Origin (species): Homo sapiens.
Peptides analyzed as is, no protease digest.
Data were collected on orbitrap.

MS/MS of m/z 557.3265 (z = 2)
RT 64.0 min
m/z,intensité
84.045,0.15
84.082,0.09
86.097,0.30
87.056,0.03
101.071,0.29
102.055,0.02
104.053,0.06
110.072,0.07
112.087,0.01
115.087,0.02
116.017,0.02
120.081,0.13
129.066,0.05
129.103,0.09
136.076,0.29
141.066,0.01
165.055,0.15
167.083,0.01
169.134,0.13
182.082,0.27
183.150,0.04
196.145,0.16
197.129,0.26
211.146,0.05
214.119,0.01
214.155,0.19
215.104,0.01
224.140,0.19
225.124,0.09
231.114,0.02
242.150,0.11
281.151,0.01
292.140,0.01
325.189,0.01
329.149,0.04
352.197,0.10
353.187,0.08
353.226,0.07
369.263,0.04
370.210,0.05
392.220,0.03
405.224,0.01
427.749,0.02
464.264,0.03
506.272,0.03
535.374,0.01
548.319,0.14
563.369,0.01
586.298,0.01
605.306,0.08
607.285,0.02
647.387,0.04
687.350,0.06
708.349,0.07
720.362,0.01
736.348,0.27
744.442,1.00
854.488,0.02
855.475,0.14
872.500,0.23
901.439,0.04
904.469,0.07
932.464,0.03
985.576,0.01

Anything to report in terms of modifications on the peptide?
None to report.

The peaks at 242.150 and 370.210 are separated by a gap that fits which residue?
The residue matching the gap of 128.060 is glutamine (Q), residue mass 128.059.

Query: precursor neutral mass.
1112.638 Da [(m/z − 1.00728) × 2].

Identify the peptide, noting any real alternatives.
QLQPVRPLY
How sure: high

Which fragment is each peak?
[(84.045, "Imm-Q-NH3"), (86.097, "Imm-L/I"), (101.071, "a1"), (112.087, "Imm-R-NH3"), (136.076, "Imm-Y"), (169.134, "internal PV-CO"), (182.082, "y1"), (183.150, "internal PL-CO"), (197.129, "internal PV"), (211.146, "internal PL"), (214.155, "a2"), (224.140, "b2-H2O"), (225.124, "b2-NH3"), (242.150, "b2"), (325.189, "internal QPV"), (352.197, "b3-H2O"), (353.187, "b3-NH3"), (370.210, "b3"), (392.220, "y3"), (548.319, "y4"), (563.369, "internal PVRPL"), (647.387, "y5"), (744.442, "y6"), (855.475, "y7-NH3"), (872.500, "y7"), (985.576, "y8")]